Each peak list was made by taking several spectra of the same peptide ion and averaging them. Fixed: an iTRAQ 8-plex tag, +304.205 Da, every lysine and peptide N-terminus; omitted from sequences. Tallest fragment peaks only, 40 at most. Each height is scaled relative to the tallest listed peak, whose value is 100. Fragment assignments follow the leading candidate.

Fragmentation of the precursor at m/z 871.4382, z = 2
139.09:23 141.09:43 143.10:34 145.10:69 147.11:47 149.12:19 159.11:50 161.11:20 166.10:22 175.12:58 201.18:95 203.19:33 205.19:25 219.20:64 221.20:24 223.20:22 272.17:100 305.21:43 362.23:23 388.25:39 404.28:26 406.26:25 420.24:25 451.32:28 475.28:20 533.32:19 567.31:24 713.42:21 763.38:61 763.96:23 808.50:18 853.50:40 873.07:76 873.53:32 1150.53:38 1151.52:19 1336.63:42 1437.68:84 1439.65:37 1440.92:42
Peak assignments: 763.38 = y7 | 175.12 = y1 | 305.21 = cleaved tag | 1336.63 = y13 | 1150.53 = y11 | 406.26 = b1 | 475.28 = b2-H2O | 1151.52 = y11 13C
Candidate sequences:
1. TSVGSQDTTGPMTR | good
Modifications: only the fixed ones; Chemical formula: C63[13C]7H120N21[15N]O27S; Monoisotopic mass: 1740.8619 Da; Intensity explained: 20%; Organism: Escherichia coli

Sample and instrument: Organism: Escherichia coli. The peptide ions were fragmented by HCD.